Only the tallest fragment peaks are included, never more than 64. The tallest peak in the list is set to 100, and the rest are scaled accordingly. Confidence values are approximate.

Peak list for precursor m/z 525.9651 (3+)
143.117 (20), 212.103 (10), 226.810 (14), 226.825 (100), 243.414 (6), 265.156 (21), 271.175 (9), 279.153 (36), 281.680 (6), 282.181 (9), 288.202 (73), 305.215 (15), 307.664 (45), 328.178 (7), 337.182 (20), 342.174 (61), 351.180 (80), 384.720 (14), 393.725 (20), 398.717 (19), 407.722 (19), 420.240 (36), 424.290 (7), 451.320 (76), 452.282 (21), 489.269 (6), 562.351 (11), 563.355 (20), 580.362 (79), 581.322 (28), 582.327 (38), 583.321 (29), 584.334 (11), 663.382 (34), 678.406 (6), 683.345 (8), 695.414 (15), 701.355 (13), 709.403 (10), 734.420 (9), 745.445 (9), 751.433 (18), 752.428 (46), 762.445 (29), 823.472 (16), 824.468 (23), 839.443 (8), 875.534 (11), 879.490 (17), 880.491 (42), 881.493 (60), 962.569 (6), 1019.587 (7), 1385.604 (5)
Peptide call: (+304.21)-DHGSLVFIDLR
Estimated probability: 0.99
PTMs: a TMTpro tag on the N-terminus | Elemental formula: C65[13C]7H115N17[15N]2O20 | Precursor error: -0.4 ppm | Backbone bonds with an ion: 7 of 10 | Taxon: Bdellovibrio bacteriovorus
What each peak is:
271.18 → y2-NH3
279.15 → b2 2+
288.20 → y2
305.22 → intact tag
307.66 → b3 2+
342.17 → b4-H2O 2+
351.18 → b4 2+
398.72 → b5-H2O 2+
407.72 → b5 2+
420.24 → b1
489.27 → internal FIDL
663.38 → y5
683.35 → b4-H2O
701.36 → b4
762.45 → y6
875.53 → y7
962.57 → y8
1019.59 → y9

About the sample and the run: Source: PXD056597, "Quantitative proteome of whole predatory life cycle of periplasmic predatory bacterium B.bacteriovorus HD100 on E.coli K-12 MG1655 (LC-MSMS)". The sample originates from Bdellovibrio bacteriovorus HD100. Recorded for this sample: strain: HD100 and K-12 MG1655; material: cell pellet; genotype: wild type; medium: Ca/HEPES buffer. The peptides result from digestion with trypsin. Instrument = Orbitrap Fusion Lumos.